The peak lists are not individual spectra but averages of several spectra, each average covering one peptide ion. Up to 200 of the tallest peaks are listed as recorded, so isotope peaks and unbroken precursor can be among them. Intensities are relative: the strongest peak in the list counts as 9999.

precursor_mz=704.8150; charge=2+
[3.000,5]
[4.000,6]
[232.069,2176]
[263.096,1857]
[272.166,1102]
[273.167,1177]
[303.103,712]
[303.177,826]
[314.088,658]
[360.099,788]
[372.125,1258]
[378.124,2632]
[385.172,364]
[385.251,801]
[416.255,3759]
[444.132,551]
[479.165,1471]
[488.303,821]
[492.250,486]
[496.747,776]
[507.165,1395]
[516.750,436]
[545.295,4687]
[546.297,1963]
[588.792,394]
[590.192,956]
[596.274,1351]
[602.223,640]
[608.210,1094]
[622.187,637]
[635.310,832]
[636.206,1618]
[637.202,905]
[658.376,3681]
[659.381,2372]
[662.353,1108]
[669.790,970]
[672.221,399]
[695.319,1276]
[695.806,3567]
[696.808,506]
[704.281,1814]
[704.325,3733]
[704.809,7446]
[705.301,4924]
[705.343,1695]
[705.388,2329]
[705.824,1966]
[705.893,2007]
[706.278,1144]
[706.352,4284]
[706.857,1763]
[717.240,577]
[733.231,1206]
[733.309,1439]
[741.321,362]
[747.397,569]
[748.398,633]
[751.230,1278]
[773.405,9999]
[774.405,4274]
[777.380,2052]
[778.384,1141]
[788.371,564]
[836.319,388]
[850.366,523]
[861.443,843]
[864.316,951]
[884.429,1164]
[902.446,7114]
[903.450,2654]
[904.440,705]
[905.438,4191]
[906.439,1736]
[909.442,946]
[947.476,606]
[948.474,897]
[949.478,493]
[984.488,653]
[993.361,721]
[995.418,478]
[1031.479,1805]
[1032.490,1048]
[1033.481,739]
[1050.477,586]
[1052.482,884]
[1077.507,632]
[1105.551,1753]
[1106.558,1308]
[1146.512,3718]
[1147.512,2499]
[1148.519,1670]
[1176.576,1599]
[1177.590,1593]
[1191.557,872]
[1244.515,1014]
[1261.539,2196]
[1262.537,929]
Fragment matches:
y2 +QR: 303.177
y3 +L: 416.255
y4 +E: 545.295
y5 +L: 658.376
y6 +D: 773.405
y7 +E: 902.446
y8 +E: 1031.479
y9 +D: 1146.512
y10 +D: 1261.539
b2 +FD: 263.096
b3 +D: 378.124
b4 +E: 507.165
b5 +E: 636.206
b6 +D: 751.230
b7 +L: 864.316
b8 +E: 993.361
y7-H2O: 884.429
y10-NH3: 1244.515
b6-H2O: 733.231
a4: 479.165
a5: 608.210
a7: 836.319
p-H2O++: 695.806
p++: 704.809
int. DDE: 360.099
y4 isotope: 546.297
b5 isotope: 637.202
y5 isotope: 659.381
p++ isotope: 705.301
y6 isotope: 774.405
y7 isotope: 903.450
y7 2nd isotope: 904.440
y8 isotope: 1032.490
y8 2nd isotope: 1033.481
y9 isotope: 1147.512
y9 2nd isotope: 1148.519
y10 isotope: 1262.537
ID: FDDEEDLELQR (almost certain, 99%)
Mods: none; Chemical formula: C59H89N15O25; Theoretical neutral mass: 1407.6154 Da; Matched intensity: 57%

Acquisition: The sample derives from Zea mays. Method used for fragmentation: CID.